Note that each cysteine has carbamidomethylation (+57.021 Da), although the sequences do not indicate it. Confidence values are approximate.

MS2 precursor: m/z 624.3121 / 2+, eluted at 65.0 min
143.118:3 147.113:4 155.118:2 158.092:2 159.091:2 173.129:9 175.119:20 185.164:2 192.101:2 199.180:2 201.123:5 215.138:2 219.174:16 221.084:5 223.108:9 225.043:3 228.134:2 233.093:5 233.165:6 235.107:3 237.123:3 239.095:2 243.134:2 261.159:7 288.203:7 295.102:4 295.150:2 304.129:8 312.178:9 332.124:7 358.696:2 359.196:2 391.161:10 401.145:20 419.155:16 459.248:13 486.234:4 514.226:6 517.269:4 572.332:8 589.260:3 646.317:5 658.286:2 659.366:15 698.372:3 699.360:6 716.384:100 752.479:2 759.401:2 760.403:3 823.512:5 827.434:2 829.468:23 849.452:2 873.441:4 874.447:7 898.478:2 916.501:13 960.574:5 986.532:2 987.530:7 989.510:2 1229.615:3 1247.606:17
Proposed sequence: [Gln->pyro-Glu]-QGYSLGSLFHR (near certain, 99%)
Molecular formula: C57H82N16O16
Matched intensity: 67%
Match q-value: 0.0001
Protein match: Three prime repair exonuclease 2 (TREX2, Q9BQ50)
Protein positions: 168-178
Organism: Homo sapiens
Residues whose order the peaks leave open: Q1-Y3
Explained peaks: {"175.119": "y1", "312.178": "y2", "459.248": "y3", "572.332": "y4", "659.366": "y5", "716.384": "y6", "358.696": "y6(2+)", "829.468": "y7", "916.501": "y8", "332.124": "b3", "419.155": "b4", "589.260": "b6", "158.092": "y1-17", "295.150": "y2-17", "698.372": "y6-18", "699.360": "y6-17", "401.145": "b4-18", "514.226": "b5-18", "658.286": "b7-18", "304.129": "a3", "391.161": "a4", "173.129": "internal-SL-28", "201.123": "internal-SL", "233.165": "internal-LF-28", "261.159": "internal-LF"}

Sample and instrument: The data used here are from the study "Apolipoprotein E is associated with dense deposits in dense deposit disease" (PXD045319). Sampled organism(s): Homo sapiens. Sample details: material: laser-microdissected glomeruli (FFPE kidney biopsy); clinical group: dense deposit disease. Cleaved with trypsin.